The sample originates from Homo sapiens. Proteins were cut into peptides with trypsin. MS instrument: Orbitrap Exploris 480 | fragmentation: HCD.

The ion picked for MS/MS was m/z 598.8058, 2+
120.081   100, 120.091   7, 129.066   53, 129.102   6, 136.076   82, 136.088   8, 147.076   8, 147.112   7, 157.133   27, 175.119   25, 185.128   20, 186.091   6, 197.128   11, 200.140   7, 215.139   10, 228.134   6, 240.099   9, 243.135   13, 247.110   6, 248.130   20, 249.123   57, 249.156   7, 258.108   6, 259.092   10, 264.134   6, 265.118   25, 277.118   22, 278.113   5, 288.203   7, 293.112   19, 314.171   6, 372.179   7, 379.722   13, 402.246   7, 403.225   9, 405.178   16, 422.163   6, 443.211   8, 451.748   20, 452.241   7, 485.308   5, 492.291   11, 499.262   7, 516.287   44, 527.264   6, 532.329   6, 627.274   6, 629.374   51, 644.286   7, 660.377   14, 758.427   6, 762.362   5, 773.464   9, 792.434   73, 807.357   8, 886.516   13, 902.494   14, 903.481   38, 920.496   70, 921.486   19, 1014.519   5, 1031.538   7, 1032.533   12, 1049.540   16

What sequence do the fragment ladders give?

With a charge of 2+, the precursor at m/z 598.8058 amounts to 1195.597 Da as a neutral molecule.

y ions, from the C-terminus, starting at water plus a proton (19.018):
y1 175.119: +156.101 = R
y2 288.203: +113.084 = L/I
y3 402.246: +114.043 = N
y4 516.287: +114.041 = N
y5 629.374: +113.087 = L/I
y6 792.434: +163.060 = Y
y7 920.496: +128.062 = Q
y8 1049.540: +129.044 = E
From the final y ion to the whole peptide (MH+): 147.06 = F

b series | from N-terminus | start H+ (1.007):
b2 277.118: +276.111 = a gap that fits E + F (order open)
b3 405.178: +128.060 = Q

The peptide comes out as FEQYINNLR, calculated mass 1195.599 Da. Note that the steps do not separate L from I.

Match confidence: 99%
Matched peaks: 120.08 = immonium F, 136.08 = immonium Y, 175.12 = y1+, 200.14 = int IN-CO, 228.13 = int IN, 240.10 = int EQ-H2O, 249.12 = a2+, 258.11 = int EQ, 277.12 = b2+, 288.20 = y2+, 402.25 = y3+, 405.18 = b3+, 452.24 = y7-NH3++, 499.26 = y4-NH3+, 516.29 = y4+, 629.37 = y5+, 792.43 = y6+, 903.48 = y7-NH3+, 920.50 = y7+, 1031.54 = y8-H2O+, 1049.54 = y8+